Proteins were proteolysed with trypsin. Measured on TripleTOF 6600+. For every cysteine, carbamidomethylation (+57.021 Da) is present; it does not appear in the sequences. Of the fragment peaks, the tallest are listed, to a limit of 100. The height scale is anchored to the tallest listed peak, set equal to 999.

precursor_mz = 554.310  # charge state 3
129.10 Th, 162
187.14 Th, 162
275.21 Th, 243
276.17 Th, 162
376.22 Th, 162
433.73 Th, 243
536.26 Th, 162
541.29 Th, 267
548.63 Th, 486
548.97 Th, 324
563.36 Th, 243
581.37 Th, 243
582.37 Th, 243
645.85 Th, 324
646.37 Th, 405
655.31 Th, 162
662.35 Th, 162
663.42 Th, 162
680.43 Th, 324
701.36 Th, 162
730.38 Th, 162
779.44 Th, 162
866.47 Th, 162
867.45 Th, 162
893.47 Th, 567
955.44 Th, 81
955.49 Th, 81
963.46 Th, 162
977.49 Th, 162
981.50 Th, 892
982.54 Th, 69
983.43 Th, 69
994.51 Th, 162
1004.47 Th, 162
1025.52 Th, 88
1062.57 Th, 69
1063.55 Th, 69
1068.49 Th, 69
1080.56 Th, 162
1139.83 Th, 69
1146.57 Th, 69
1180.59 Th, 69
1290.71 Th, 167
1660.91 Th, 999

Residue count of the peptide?
Length: 14 residues.

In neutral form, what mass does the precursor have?
First m/z − 1.00728, then × 3: 1659.908 Da.

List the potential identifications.
1. KLEPLVDDDTFLKK | near certain

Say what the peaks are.
1660.91 -> prec; 981.50 -> y8; 893.47 -> b8-NH3; 548.63 -> prec-NH3³⁺; 645.85 -> y11²⁺; 680.43 -> b6; 275.21 -> y2; 433.73 -> y7²⁺; 563.36 -> b5-H2O; 581.37 -> b5; 1290.71 -> y11; 129.10 -> y1-H2O; 376.22 -> y6²⁺; 663.42 -> b6-NH3; 701.36 -> y12-H2O²⁺; 866.47 -> y7; 963.46 -> y8-H2O; 1080.56 -> y9; 1025.52 -> b9; 1063.55 -> y9-NH3

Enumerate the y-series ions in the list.
y2, y6, y7, y8, y9 and y11.

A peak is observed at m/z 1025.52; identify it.
The peak at m/z 1025.52 is b9: the first 9 residues (KLEPLVDDD), charge 1+.

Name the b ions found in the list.
b5, b6 and b9.